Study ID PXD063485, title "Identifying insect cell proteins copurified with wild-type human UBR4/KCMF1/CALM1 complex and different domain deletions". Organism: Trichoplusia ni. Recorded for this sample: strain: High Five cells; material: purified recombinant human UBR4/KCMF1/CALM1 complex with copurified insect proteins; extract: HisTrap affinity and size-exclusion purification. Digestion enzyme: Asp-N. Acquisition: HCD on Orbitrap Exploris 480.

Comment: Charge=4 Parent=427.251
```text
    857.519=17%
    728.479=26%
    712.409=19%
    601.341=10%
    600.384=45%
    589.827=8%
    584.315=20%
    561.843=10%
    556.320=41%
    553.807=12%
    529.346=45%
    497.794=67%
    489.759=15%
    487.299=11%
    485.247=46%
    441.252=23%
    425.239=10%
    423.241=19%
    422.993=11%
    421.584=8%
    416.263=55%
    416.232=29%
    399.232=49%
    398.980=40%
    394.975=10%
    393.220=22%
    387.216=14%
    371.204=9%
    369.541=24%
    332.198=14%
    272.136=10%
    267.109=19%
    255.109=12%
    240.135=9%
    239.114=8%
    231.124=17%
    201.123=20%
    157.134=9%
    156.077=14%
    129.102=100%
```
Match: DRVNVKHEKALQRI
How sure: 99%
Competing matches: none in contention
Modifications: none | Chemical formula: C73H128N26O21 | Intensity explained: 69% | Protein match: Eukaryotic translation initiation factor 3 subunit D (LOC113492047, A0A7E5VA16) | Measured neutral mass: 1704.975 Da
Peak assignments:
  239.114 internal HE-28
  255.109 b2-17
  267.109 internal HE
  272.136 b2
  332.198 y8^3
  369.541 b9^3
  371.204 b3
  393.220 b10^3
  399.232 y3-17
  416.232 b7-18^2
  416.263 y3
  422.993 precursor-17^4
  423.241 precursor-17^4 isotope
  425.239 b7^2
  485.247 b4
  489.759 b8^2
  497.794 y8^2
  529.346 y4
  553.807 b9^2
  556.320 a5
  561.843 y9^2
  584.315 b5
  600.384 y5
  712.409 b6
  728.479 y6
  857.519 y7